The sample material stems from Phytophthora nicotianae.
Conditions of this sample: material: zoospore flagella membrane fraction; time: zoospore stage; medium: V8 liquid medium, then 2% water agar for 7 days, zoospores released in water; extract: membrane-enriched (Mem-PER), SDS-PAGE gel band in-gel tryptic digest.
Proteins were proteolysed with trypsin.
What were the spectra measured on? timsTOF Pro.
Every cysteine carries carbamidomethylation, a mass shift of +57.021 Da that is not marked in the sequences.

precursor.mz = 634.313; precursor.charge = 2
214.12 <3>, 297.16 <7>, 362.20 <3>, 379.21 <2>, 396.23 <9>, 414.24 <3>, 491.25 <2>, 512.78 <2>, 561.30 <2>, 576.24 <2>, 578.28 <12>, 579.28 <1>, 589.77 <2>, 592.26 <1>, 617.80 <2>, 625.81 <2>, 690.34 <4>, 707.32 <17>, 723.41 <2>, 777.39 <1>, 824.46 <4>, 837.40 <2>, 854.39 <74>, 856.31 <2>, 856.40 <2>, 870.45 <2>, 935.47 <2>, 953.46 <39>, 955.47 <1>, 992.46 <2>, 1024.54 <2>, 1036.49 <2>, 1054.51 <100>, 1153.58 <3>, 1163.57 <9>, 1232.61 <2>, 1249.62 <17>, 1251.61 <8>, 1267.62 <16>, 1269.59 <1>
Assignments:
362.20: y(3)
491.25: y(4)
578.28: y(5)
707.32: y(6)
854.39: y(7)
953.46: y(8)
1054.51: y(9)
1153.58: y(10)
414.24: b(4)
561.30: b(5)
690.34: b(6)
777.39: b(7)
1036.49: y(9)-H2O
297.16: b(3)-H2O
396.23: b(4)-H2O
1267.62: precursor
Sequence: NVTVFESETNK (confidence 0.99)
Monoisotopic mass: 1266.6092 Da | Explained intensity: 80% | Bonds covered: 8 of 10 | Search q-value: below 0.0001 | Order taken from the database: T9-K11